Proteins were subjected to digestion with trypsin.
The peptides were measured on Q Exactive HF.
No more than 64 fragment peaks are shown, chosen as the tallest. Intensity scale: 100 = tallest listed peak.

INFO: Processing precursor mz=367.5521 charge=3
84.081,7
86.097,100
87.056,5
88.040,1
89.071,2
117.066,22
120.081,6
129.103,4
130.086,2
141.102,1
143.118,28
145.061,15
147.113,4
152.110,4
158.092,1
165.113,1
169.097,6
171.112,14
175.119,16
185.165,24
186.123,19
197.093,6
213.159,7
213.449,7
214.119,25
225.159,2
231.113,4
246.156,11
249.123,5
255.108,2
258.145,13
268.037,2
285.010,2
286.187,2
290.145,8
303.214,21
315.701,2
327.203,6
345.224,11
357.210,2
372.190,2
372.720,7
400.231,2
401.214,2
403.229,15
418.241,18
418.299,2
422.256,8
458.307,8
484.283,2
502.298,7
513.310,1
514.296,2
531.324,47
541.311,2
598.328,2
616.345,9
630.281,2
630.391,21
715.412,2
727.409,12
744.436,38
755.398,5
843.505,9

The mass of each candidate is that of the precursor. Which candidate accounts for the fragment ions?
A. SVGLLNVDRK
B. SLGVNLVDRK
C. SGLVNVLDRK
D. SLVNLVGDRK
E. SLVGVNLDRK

SGLVNVLDRK, listed as C.

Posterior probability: 0.99
What each peak is:
* 86.097 = imm(L/I)
* 531.324 = y4+
* 744.436 = y6+
* 143.118 = int. GL-CO
* 214.119 = int. VN
* 185.165 = int. LV-CO
* 117.066 = a2+
* 303.214 = y2+
* 630.391 = y5+
* 186.123 = int. VN-CO
* 418.241 = y3+
* 145.061 = b2+
* 171.112 = int. GL
* 258.145 = b3+
* 727.409 = y6-NH3+
* 843.505 = y7+
* 422.256 = y7++
* 372.720 = y6++
* 213.159 = int. LV
* 84.081 = imm(K-NH3)
* 327.203 = int. LVN
* 87.056 = imm(N)
* 129.103 = y1-H2O+
* 147.113 = y1+
* 152.110 = y2++
* 514.296 = y4-NH3+
* 286.187 = y2-NH3+
* 401.214 = y3-NH3+
* 400.231 = y3-H2O+
* 357.210 = b4+
* 130.086 = y1-NH3+
* 315.701 = y5++
* 88.040 = imm(D)
* 513.310 = y4-H2O+